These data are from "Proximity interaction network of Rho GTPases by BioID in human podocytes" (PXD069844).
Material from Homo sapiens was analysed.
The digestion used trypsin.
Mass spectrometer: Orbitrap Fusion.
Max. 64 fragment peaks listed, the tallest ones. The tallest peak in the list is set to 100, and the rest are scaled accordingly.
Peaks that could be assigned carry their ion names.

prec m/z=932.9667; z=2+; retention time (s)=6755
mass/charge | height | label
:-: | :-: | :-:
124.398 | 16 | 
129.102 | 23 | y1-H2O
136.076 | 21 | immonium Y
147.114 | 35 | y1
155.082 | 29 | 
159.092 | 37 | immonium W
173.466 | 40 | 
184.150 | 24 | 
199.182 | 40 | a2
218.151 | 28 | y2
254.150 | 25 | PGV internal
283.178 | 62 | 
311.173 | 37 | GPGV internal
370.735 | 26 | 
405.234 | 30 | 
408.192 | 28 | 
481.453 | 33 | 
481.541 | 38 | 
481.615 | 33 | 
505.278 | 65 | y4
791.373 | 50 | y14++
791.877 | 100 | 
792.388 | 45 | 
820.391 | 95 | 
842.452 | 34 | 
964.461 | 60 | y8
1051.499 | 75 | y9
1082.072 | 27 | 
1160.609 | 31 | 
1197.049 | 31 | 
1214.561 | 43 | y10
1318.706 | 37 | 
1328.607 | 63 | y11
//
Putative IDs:
#1 LLGPGVNYSGC[+58.0055]QITWAK	99%
Monoisotopic mass: 1863.9189 Da
Precursor mass error: -0.0 ppm
Intensity explained: 44%
Cleavages seen: 8 of 16
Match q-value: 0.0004
Organism: Homo sapiens